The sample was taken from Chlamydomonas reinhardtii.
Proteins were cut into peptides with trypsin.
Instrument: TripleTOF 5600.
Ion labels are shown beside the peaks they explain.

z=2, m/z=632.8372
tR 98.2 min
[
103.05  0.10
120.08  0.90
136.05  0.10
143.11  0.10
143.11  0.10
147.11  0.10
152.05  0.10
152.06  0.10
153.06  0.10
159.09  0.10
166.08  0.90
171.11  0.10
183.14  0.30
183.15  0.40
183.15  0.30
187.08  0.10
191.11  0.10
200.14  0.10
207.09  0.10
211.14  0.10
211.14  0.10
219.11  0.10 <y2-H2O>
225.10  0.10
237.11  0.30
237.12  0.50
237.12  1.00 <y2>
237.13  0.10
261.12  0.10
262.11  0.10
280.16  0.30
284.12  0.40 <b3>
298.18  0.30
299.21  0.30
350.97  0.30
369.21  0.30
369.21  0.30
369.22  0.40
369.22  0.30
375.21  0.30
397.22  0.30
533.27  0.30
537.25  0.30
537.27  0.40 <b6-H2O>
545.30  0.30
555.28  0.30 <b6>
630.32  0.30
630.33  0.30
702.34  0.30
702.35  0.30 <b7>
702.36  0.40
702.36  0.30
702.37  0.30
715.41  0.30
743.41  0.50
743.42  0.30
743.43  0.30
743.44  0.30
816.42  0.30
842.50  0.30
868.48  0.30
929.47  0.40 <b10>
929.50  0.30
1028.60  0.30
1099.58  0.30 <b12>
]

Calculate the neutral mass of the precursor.
With 1.00728 as the proton mass, (m/z − 1.00728) × 2 = 1263.660 Da.

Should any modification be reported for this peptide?
No, none to report.

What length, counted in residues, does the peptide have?
13 residues.

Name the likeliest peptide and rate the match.
ADPISAFGGIVAF
Reliability: confident, 99%